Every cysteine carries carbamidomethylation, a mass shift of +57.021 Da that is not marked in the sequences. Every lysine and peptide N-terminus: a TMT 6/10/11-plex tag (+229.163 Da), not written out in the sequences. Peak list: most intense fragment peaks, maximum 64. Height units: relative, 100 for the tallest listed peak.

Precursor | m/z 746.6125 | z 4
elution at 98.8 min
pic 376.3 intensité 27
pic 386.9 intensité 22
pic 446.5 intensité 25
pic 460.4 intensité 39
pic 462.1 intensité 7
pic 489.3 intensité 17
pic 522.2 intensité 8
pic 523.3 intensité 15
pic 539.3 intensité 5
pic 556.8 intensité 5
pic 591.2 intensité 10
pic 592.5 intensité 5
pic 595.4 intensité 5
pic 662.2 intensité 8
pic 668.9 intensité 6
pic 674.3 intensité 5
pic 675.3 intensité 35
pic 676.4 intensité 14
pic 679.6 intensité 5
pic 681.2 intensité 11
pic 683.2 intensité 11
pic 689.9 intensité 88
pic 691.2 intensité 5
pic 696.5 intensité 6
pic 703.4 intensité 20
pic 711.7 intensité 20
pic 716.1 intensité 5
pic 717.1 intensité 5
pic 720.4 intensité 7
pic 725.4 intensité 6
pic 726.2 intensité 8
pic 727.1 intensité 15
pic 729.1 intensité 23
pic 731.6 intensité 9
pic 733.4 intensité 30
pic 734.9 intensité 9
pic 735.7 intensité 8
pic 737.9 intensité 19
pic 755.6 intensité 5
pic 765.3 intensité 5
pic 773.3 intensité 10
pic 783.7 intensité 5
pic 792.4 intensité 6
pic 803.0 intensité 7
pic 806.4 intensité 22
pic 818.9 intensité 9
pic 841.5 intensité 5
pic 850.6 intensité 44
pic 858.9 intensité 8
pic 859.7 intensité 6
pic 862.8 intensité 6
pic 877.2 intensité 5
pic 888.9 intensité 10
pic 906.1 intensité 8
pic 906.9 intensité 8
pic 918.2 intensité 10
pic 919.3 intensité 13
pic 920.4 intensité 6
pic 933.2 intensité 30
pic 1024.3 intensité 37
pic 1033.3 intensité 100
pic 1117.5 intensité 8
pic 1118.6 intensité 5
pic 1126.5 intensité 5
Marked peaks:
y4: 462.1
y5: 591.2
y6: 662.2
y8: 806.4
y9: 877.2
y13²⁺: 595.4
y15²⁺: 674.3
y22²⁺: 1033.3
b4: 675.3
b6: 919.3
b6²⁺: 460.4
b16²⁺: 933.2
b15-H2O²⁺: 888.9
b4 13C: 676.4
b6 13C: 920.4
Plausible peptides:
1. SFPNPFPDYEAAASAAGLAAGSAEETGR [90%]
Molecular formula: C128[13C]4H196N33[15N]O45
Calculated monoisotopic mass: 2982.4198 Da
Error: +0.4 ppm
Bond coverage: 10 of 27
From protein: LanC-like protein 2 (Lancl2, Q9JJK2)
Position in protein: 22-49
Measured neutral mass: 2982.421 Da
Order taken from the database: S1-N4, P5-F6, P7-A13, S14-A15, G17-A19, G21-S22, E25-R28

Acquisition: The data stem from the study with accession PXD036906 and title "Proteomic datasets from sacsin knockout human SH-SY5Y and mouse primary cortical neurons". Sample species: Mus musculus. The sample was digested using trypsin. The method of fragmentation was CID. The fragment scans are low resolution (about ±0.5 m/z).